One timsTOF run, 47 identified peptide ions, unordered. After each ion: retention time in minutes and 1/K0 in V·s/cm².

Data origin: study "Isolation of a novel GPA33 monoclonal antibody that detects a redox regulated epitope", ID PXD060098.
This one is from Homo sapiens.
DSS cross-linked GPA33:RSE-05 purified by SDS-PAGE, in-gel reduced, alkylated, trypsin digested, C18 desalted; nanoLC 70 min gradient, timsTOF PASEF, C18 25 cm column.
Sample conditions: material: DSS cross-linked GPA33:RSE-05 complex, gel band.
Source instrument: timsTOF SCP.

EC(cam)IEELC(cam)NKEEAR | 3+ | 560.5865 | 27.5 min | 0.851
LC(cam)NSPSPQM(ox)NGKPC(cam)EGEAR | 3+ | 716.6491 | 19.3 min | 0.872
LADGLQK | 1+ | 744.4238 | 20.1 min | 1.281
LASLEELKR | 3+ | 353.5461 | 32.5 min | 0.721
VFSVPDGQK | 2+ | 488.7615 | 31.2 min | 0.806
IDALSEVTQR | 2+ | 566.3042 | 37.8 min | 0.883
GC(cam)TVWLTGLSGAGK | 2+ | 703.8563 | 52.5 min | 0.959
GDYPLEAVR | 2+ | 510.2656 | 36.5 min | 0.842
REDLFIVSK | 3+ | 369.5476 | 38.5 min | 0.718
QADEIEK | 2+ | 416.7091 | 13.2 min | 0.801
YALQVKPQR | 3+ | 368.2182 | 26.7 min | 0.761
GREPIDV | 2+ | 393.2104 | 28.9 min | 0.732
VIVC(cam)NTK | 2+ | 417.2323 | 16.5 min | 0.763
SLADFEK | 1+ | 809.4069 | 30.8 min | 1.304
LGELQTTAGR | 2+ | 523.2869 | 25.8 min | 0.834
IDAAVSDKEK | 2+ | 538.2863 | 16.0 min | 0.897
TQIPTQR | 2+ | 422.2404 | 18.4 min | 0.769
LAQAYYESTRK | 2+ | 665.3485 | 21.7 min | 0.981
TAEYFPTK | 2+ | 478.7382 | 29.3 min | 0.803
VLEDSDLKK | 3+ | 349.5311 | 20.4 min | 0.708
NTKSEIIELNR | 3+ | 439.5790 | 32.4 min | 0.739
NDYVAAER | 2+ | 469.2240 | 18.5 min | 0.805
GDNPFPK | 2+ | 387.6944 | 24.6 min | 0.736
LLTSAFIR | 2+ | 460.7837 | 47.7 min | 0.808
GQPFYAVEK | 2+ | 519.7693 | 33.4 min | 0.836
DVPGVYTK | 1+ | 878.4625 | 26.7 min | 1.367
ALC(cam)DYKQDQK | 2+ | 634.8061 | 16.4 min | 0.930
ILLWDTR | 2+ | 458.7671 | 51.5 min | 0.828
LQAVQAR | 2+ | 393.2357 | 17.5 min | 0.763
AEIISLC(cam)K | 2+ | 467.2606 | 37.5 min | 0.810
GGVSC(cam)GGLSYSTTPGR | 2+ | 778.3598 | 31.7 min | 1.013
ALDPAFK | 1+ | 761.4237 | 30.8 min | 1.296
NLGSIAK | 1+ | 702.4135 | 22.5 min | 1.248
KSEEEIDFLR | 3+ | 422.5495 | 40.1 min | 0.740
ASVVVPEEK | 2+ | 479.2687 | 26.3 min | 0.802
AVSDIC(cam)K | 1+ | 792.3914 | 16.9 min | 1.273
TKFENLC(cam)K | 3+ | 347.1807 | 22.0 min | 0.709
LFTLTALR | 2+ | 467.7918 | 55.8 min | 0.835
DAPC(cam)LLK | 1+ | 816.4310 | 32.8 min | 1.336
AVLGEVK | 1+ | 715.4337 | 25.1 min | 1.260
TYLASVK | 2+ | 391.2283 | 26.4 min | 0.748
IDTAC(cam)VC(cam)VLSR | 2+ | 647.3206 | 39.4 min | 0.924
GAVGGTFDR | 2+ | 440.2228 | 22.9 min | 0.781
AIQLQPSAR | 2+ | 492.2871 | 28.5 min | 0.833
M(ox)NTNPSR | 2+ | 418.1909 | 10.0 min | 0.738
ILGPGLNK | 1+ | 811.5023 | 30.4 min | 1.360
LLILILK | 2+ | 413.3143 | 34.0 min | 0.885